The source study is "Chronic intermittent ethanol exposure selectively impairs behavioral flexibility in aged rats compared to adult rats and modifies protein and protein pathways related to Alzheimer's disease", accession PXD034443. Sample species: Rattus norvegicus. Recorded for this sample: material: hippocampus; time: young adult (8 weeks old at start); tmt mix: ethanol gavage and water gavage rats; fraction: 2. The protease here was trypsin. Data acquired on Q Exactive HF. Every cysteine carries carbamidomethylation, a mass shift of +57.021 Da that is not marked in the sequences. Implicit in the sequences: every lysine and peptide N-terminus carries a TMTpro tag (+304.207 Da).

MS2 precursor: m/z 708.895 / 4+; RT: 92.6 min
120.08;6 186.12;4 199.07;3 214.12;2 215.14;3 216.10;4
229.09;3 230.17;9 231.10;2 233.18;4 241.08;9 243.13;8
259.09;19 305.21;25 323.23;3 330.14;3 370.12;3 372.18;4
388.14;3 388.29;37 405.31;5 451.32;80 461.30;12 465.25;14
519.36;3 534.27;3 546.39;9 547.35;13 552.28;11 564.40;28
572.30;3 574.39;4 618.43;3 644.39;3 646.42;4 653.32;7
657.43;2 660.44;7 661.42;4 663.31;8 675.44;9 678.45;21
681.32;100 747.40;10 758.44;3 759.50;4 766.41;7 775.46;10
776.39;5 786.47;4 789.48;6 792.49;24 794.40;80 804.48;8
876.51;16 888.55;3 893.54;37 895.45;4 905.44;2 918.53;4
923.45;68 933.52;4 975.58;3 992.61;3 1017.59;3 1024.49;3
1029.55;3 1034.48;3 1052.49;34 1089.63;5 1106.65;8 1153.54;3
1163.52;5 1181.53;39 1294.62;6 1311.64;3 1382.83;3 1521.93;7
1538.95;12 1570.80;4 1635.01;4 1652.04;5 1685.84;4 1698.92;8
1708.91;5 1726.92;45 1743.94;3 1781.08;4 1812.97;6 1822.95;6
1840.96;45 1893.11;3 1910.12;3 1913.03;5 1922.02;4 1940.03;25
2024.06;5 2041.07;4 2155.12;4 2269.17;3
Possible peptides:
1. CSELEEELKNVTNNLK (99%)
Mods: only the fixed ones
Molecular formula: C103[13C]21H209N25[15N]6O40S
Calculated mass: 2831.5520 Da
Intensity explained: 87%
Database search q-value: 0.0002
Neutral mass: 2831.551 Da
Marked peaks: internal NV-CO (186.12); internal NV (214.12); internal EL-CO (215.14); internal TN (216.10); internal NN (229.09); internal EE-CO (231.10); internal EE-H2O (241.08); internal EL (243.13); internal EE (259.09); intact tag (305.21); internal TNN (330.14); internal EEE-H2O (370.12); internal ELE (372.18); internal EEE (388.14); y1+ (451.32); b1+ (465.25); internal KN-CO (519.36); b2-H2O+ (534.27); y2-H2O+ (546.39); internal KN (547.35); b2+ (552.28); y2+ (564.40); internal KNV (646.42); a3+ (653.32); internal ELK-H2O (657.43); y3-H2O+ (660.44); y3-NH3+ (661.42); b3-H2O+ (663.31); internal ELK (675.44); y3+ (678.45); b3+ (681.32); internal LKNV (759.50); a4+ (766.41); y4-NH3+ (775.46); b4-H2O+ (776.39); internal ELKN (789.48); y4+ (792.49); b4+ (794.40); internal EELK (804.48); y5-NH3+ (876.51); y5+ (893.54); a5+ (895.45); b5-H2O+ (905.44); b5+ (923.45); y6-NH3+ (975.58); y6+ (992.61); a6+ (1024.49); b6-H2O+ (1034.48); b6+ (1052.49); y7-NH3+ (1089.63); y7+ (1106.65); a7+ (1153.54); b7-H2O+ (1163.52); b7+ (1181.53); b8+ (1294.62); y8-NH3+ (1521.93); y8+ (1538.95); y9-NH3+ (1635.01); y9+ (1652.04); a9+ (1698.92); b9-H2O+ (1708.91); b9+ (1726.92); y10+ (1781.08); a10+ (1812.97); b10-H2O+ (1822.95); b10+ (1840.96); y11-NH3+ (1893.11); y11+ (1910.12); b11-H2O+ (1922.02); b11+ (1940.03); b12-NH3+ (2024.06); b12+ (2041.07); b13+ (2155.12); b14+ (2269.17)